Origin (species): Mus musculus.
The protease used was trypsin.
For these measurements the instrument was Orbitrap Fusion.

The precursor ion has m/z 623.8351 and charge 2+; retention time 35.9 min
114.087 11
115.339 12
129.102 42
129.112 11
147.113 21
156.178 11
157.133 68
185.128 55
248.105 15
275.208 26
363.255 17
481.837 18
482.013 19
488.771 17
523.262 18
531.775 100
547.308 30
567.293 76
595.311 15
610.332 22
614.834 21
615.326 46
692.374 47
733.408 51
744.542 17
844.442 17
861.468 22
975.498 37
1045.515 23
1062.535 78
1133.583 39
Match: IASNQSVDVK(cm)K
Match confidence: 35%
Fragment assignments: 147.113: y_1, 547.308: y_4, 733.408: y_6, 861.468: y_7, 975.498: y_8, 1062.535: y_9, 531.775: y_9 2+, 1133.583: y_10, 567.293: y_10 2+, 185.128: b_2, 129.102: y_1-H2O, 844.442: y_7-NH3, 1045.515: y_9-NH3, 523.262: y_9-NH3 2+, 157.133: a_2, 614.834: precursor-H2O 2+, 615.326: precursor-NH3 2+